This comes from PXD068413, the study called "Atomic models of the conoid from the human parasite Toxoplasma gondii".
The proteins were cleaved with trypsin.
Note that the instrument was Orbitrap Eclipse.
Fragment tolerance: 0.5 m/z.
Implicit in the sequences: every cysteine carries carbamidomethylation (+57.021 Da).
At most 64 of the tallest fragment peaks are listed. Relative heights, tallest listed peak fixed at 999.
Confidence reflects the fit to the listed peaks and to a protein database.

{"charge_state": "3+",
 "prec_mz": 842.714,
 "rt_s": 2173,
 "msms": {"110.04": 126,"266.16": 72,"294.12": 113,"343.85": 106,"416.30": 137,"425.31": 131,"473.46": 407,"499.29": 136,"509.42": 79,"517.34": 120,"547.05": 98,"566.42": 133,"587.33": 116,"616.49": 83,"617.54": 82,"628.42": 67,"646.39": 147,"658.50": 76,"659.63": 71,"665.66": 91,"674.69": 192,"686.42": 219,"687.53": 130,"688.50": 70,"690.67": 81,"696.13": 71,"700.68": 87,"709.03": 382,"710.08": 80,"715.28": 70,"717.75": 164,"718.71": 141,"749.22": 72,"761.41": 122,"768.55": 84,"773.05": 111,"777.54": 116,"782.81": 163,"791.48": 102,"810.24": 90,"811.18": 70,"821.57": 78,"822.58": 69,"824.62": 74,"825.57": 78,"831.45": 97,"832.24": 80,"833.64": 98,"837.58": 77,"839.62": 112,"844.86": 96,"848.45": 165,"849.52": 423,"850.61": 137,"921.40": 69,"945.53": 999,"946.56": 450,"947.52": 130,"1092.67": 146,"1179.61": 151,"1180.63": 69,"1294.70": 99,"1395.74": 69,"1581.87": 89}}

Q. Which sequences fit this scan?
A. HQSPHVYPANTDSFPSDETPSGR
Assignment confidence: very high, 99%
Other contenders: none

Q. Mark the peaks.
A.
b2: 266.16
b5++: 294.12
b6++: 343.85
y4: 416.30
y9++: 473.46
y5-H2O: 499.29
b9++: 509.42
y5: 517.34
y10++: 547.05
b10++: 566.42
b5: 587.33
y6-H2O: 628.42
y6: 646.39
a6: 658.50
b12++: 674.69
b6: 686.42
b13-H2O++: 709.03
b13++: 717.75
y7: 761.41
a7: 821.57
y16++: 839.62
y8: 848.45
b7: 849.52
b7 13C: 850.61
y17++: 921.40
y9: 945.53
y10: 1092.67
y11: 1179.61
y11 13C: 1180.63
y12: 1294.70
y13: 1395.74
b14: 1581.87

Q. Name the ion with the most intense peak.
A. The peak at m/z 945.53 belongs to y9, i.e. the last 9 residues (PSDETPSGR), charge 1+.